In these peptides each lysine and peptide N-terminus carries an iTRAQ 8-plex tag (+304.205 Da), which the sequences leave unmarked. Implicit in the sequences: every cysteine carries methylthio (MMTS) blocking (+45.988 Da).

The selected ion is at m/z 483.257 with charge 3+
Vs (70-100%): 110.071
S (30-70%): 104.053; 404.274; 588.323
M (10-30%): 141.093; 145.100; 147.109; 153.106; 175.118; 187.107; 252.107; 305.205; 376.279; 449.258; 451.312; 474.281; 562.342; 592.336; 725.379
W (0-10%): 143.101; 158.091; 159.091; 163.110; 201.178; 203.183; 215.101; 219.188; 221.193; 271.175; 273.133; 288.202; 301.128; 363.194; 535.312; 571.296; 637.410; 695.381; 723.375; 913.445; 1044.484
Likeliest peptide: VMGMHNWIR
Certainty: firm
Formula: C57[13C]7H102N19[15N]O14S2
Calculated mass: 1446.7531 Da
Matched intensity: 65%
Bonds covered: 8 of 8
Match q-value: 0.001
Measured neutral mass: 1446.749 Da
Order not fixed by the main ion series: none
Labelled peaks: immonium M at 104.053; immonium H at 110.071; y1-NH3 at 158.091; immonium W at 159.091; y1 at 175.118; internal HN at 252.107; y2-NH3 at 271.175; internal NW-CO at 273.133; y2 at 288.202; internal NW at 301.128; y5²⁺ at 363.194; b1 at 404.274; y3 at 474.281; b2 at 535.312; y4-NH3 at 571.296; y4 at 588.323; b3 at 592.336; a4 at 695.381; b4 at 723.375; y5 at 725.379; y7 at 913.445; y8 at 1044.484

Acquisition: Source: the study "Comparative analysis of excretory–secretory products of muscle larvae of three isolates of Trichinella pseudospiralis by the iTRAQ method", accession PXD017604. Origin (species): Trichinella pseudospiralis. Sample conditions: material: excretory-secretory products of muscle larvae; time: muscle larva stage; isolates mixed: USA, Australia, Russia (2 channels each). Protease used: trypsin. Instrument used: Q Exactive.